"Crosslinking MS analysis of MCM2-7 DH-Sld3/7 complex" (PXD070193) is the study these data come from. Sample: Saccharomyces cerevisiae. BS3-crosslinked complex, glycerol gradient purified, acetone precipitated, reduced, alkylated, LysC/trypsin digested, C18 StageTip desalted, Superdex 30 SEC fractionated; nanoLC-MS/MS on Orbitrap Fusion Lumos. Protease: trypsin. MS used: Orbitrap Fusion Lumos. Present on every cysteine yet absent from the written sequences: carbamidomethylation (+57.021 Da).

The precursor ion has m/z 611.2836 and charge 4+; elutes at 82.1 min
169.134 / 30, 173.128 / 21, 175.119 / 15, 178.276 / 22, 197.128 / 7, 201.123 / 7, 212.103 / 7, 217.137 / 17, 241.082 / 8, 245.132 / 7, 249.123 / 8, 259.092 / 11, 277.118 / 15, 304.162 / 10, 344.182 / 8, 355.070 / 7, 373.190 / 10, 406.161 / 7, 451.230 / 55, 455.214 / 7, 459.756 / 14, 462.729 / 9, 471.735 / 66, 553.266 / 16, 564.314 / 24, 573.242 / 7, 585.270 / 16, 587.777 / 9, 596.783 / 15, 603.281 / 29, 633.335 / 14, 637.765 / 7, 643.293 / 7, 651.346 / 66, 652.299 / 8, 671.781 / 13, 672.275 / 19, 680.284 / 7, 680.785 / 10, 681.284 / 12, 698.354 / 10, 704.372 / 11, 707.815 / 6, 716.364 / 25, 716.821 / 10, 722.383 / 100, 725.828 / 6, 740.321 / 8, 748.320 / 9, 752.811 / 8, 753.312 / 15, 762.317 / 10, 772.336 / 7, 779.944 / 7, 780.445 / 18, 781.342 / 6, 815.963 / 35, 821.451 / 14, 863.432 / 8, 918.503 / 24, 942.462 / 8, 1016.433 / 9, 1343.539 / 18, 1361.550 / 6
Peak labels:
  169.134 internal PV-28
  173.128 internal SL-28
  175.119 y1
  197.128 internal PV
  201.123 internal SL
  217.137 a2
  245.132 b2
  249.123 internal FE-28
  277.118 internal FE
  304.162 y2
  344.182 internal TEI
  373.190 b3
  451.230 y3
  459.756 y8^2+
  564.314 y4
  585.270 b5-18
  603.281 b5
  633.335 y5-18
  651.346 y5
  698.354 b6-18
  704.372 y6-18
  716.364 b6
  716.821 y12-18^2+
  722.383 y6
  725.828 y12^2+
  781.342 y13-18^2+
  821.451 y7
  863.432 b7
  918.503 y8
  1343.539 b11-18
  1361.550 b11
Potential peptides:
1. LMQTEIFEEESYPVASLFER and an aluminium ion in place of three protons (+23.958 Da), position not fixed by the fragments | 90%
Protein match: DNA replication licensing factor MCM3 (MCM3, P24279)
Protein positions: 913-932